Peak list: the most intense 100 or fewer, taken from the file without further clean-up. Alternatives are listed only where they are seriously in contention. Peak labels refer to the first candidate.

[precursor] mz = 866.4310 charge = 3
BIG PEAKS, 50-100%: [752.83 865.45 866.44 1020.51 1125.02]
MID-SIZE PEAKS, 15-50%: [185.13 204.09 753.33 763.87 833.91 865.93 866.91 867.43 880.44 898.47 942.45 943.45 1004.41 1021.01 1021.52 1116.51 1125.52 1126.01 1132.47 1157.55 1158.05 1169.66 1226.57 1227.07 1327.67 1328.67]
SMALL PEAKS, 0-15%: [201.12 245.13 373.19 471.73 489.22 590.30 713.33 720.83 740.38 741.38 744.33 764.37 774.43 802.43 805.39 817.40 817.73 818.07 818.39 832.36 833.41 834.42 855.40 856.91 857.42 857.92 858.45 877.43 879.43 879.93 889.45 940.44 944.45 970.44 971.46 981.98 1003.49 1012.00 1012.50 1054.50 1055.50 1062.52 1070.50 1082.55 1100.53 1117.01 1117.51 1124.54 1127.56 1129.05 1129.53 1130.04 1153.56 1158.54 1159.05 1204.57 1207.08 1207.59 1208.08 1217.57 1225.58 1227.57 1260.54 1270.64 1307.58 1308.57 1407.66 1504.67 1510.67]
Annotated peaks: 185.13 is b2, 774.43 is y7, 889.45 is y8, 1003.49 is y9, 1012.00 is y18-NH3 2+, 1012.50 is y18-NH3 2+ M+1, 1020.51 is y18 2+, 1021.01 is y18 2+ M+1, 1021.52 is y18 2+ M+2, 1054.50 is b20-NH3 2+, 1100.53 is y19 2+, 1129.05 is y20 2+, 1157.55 is y21 2+, 1158.05 is y21 2+ M+1, 1158.54 is y21 2+ M+2, 1159.05 is y21 2+ M+3, 1207.08 is y22 2+, 1207.59 is y22 2+ M+1, 1208.08 is y22 2+ M+2, 1327.67 is y12, 1328.67 is y12 M+1
Candidate sequences:
  IAVGGC(cam)PNNC(cam)VKPNLNDMGIIGQR, 90%
Formula: C107H181N35O34S3; Calculated mass: 2596.2672 Da; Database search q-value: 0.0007; Neutral mass: 2596.271 Da; Order taken from the database: I1-A2, P7-K12, P13-L15, M18-R24

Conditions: The peptides result from digestion with trypsin.